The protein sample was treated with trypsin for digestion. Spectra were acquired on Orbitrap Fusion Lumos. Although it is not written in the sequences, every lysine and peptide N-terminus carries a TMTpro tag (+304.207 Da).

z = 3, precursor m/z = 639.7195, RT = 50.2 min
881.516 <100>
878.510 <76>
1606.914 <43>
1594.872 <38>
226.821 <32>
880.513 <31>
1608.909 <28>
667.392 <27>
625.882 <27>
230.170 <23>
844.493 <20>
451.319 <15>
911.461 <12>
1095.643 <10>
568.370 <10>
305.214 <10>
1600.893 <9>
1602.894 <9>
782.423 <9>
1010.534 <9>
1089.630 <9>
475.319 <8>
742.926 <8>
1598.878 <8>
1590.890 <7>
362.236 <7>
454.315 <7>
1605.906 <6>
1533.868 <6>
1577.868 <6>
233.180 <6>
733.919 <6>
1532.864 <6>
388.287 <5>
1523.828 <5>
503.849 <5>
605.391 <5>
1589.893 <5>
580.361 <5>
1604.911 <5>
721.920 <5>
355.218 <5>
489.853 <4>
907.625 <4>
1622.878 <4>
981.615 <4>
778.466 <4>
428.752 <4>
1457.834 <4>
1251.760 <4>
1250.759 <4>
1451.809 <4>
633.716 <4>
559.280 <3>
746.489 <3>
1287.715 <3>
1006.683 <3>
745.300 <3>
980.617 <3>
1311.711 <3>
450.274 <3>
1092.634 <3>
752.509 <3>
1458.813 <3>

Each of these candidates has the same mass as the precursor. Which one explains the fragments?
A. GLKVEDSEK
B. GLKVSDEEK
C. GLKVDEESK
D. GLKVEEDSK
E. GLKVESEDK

Best fit: A

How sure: 0.99
Fragment matches:
667.392 → y3
625.882 → b6²⁺
451.319 → y1
911.461 → y5
568.370 → b5²⁺
305.214 → whole tag
782.423 → y4
1010.534 → y6
475.319 → b2
362.236 → b1
454.315 → b3²⁺
733.919 → b8²⁺
503.849 → b4²⁺
580.361 → y2
721.920 → y7²⁺
907.625 → b3
778.466 → y8²⁺
1251.760 → b6 13C
1250.759 → b6
633.716 → precursor-H2O³⁺
1006.683 → b4